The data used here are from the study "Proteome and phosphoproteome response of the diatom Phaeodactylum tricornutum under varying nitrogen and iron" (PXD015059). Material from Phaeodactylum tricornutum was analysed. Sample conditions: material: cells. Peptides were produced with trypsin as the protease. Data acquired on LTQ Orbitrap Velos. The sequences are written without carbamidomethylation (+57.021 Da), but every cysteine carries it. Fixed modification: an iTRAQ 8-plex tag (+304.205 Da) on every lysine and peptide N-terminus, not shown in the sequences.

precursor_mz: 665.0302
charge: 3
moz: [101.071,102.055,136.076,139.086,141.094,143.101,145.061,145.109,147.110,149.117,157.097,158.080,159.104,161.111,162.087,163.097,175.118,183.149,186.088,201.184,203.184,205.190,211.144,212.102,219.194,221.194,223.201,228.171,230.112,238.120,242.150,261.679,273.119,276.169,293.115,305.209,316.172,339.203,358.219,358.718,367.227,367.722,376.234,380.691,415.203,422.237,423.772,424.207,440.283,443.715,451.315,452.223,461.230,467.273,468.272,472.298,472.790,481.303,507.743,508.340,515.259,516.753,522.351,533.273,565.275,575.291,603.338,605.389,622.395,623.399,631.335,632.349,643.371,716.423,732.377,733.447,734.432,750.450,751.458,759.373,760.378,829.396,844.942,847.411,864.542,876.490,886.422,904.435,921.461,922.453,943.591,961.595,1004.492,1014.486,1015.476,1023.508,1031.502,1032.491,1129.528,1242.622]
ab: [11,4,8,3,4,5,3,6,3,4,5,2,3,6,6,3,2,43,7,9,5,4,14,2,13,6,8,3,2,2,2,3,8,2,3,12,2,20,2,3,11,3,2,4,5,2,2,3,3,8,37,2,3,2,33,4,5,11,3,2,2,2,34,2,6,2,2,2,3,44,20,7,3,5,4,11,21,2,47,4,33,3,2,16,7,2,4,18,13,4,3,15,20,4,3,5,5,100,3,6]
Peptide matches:
  YYESGQPIQTAK: 99%
Mods: only the fixed ones
Elemental formula: C76[13C]14H141N21[15N]2O27
Calculated monoisotopic mass: 1992.0778 Da
Mass error: -4.5 ppm
Share of listed intensity explained: 75%
Bonds covered: 11 of 11
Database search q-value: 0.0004
From protein: NAD-dependent epimerase/dehydratase domain-containing protein (PHATRDRAFT_17671, B7FQ48)
Position in protein: 133-144
Protein's organism: Phaeodactylum tricornutum
Neutral mass: 1992.069 Da
Residues whose order the peaks leave open: none
Fragment annotation:
- 101.071: imm Q
- 102.055: imm E
- 136.076: imm Y
- 145.061: int(SG)
- 183.149: int(PI-CO)
- 186.088: int(GQ)
- 211.144: int(PI)
- 212.102: int(QT-H2O)
- 230.112: int(QT)
- 242.150: int(IQ)
- 261.679: y2^2
- 273.119: int(SGQ)
- 305.209: cleaved tag
- 339.203: int(QPI)
- 367.227: y4-H2O^2
- 367.722: y4-NH3^2
- 376.234: y4^2
- 423.772: y5-H2O^2
- 440.283: a1
- 451.315: y1
- 468.272: b1
- 472.298: y6-H2O^2
- 472.790: y6-NH3^2
- 481.303: y6^2
- 522.351: y2
- 603.338: a2
- 605.389: y3-H2O
- 623.399: y3
- 631.335: b2
- 732.377: a3
- 733.447: y4-H2O
- 734.432: y4-NH3
- 751.458: y4
- 760.378: b3
- 829.396: b4-H2O
- 847.411: b4
- 864.542: y5
- 886.422: b5-H2O
- 904.435: b5
- 943.591: y6-H2O
- 961.595: y6
- 1004.492: a6
- 1014.486: b6-H2O
- 1032.491: b6
- 1129.528: b7
- 1242.622: b8